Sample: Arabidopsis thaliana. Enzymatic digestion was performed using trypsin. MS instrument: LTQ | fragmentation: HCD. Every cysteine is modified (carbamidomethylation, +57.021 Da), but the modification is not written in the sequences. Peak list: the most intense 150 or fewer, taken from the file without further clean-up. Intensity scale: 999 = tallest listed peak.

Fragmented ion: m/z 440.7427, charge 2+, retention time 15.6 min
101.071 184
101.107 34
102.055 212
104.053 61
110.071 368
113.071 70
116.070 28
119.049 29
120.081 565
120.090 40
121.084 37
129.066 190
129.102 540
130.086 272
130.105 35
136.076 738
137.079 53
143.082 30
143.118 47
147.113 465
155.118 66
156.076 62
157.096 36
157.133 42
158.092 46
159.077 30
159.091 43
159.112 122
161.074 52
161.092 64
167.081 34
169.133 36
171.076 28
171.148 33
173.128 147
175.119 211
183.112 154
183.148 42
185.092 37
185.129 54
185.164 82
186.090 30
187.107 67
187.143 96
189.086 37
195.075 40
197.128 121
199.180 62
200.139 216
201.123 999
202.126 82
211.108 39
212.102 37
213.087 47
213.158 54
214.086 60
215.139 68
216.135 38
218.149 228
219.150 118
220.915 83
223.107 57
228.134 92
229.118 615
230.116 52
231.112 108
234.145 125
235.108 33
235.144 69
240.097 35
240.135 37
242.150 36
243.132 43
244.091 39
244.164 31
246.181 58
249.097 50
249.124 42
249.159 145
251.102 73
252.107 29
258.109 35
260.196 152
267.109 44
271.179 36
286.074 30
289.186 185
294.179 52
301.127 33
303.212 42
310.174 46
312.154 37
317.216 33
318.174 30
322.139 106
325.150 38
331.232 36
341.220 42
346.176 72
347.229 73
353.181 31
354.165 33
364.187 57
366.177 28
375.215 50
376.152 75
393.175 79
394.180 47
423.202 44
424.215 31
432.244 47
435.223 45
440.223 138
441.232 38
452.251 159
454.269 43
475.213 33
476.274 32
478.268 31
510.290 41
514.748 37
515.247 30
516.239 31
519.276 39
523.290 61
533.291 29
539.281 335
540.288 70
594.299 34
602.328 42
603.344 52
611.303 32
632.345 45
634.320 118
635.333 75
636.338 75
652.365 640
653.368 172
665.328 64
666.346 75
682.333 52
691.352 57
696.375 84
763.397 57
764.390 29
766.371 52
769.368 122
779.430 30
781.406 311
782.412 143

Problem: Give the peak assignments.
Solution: y1 +K = 147.113, y2 +A = 218.149, y3 +A = 289.186, y4 +Y = 452.251, y5 +S = 539.281, y6 +I = 652.365, y7 +E = 781.406, b2 +VE = 229.118, y1-H2O = 129.102, y1-NH3 = 130.086, y2-H2O = 200.139, y4-NH3 = 435.223, y6-NH3 = 635.333, y6-NH3++ = 318.174, y7-H2O = 763.397, b2-H2O = 211.108, a2 = 201.123, int. AA = 143.082, int. EI-CO = 215.139, int. SY-CO = 223.107, int. YA = 235.108, int. EI = 243.132, int. SY = 251.102, int. SYA = 322.139, int. ISY-H2O = 346.176, int. ISY = 364.187, int. SYAA = 393.175, imm K = 101.107, imm E = 102.055, imm Y = 136.076, y1-H2O 13C = 130.105, imm Y 13C = 137.079, a2 13C = 202.126, int. SY 13C = 252.107, y5 13C = 540.288, y6 13C = 653.368, y7 13C = 782.412

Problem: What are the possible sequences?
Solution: VEISYAAK (prob. 0.99)

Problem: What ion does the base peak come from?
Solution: m/z 201.123: a2, the first 2 residues (VE), charge 1+, minus CO.

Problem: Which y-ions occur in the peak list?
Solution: y1, y2, y3, y4, y5, y6 and y7.

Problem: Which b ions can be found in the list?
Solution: b2.